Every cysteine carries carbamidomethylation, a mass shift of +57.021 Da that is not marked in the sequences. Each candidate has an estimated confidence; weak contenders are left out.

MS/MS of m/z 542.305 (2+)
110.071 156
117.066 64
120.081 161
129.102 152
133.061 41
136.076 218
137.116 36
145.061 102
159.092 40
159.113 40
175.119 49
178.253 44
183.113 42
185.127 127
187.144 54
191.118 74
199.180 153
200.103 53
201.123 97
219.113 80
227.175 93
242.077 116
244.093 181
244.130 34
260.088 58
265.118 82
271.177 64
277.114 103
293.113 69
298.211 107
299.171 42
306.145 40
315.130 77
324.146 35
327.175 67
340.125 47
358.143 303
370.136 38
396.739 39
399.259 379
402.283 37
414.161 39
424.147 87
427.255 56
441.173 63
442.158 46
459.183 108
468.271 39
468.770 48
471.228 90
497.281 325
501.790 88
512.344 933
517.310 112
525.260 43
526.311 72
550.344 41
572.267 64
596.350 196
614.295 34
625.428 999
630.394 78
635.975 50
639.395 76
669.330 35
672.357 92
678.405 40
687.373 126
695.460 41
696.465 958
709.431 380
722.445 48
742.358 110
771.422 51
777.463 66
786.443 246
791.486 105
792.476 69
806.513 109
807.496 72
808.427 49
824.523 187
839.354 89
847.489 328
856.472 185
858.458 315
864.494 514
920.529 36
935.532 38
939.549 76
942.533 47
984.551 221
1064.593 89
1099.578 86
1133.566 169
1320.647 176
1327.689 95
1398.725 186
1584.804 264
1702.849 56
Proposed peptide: GSDQAIITLR(+10) [99%]
Modified residues: a heavy SILAC label on R10
Chemical formula: C39[13C]6H80N10[15N]4O16
Theoretical neutral mass: 1082.5959 Da
Bonds covered: 8 of 9
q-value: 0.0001
Protein: Basigin (BSG, P35613)
Neutral mass: 1082.595 Da
Order not shown by the fragments: G1-S2
Ions assigned: 625.43 [y5] | 696.47 [y6] | 512.34 [y4] | 399.26 [y3] | 824.52 [y7] | 185.13 [y1] | 242.08 [b3-H2O] | 806.51 [y7-H2O] | 459.18 [b5] | 298.21 [y2] | 145.06 [b2] | 315.13 [internal-DQA] | 939.55 [y8] | 807.50 [y7-NH3] | 117.07 [a2] | 572.27 [b6] | 441.17 [b5-H2O] | 260.09 [b3] | 442.16 [b5-NH3] | 370.14 [b4-H2O]

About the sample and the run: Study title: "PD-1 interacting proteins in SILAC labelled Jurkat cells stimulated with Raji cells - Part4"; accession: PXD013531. The sample was obtained from Homo sapiens. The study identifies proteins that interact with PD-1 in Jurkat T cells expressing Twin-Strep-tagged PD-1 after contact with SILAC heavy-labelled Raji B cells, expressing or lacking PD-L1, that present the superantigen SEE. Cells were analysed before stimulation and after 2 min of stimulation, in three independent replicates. Enzyme used for proteolysis: trypsin. The experiment used Orbitrap Fusion Lumos as its mass spectrometer. Where isotope peaks gave a fragment's charge, it was converted to its singly charged m/z.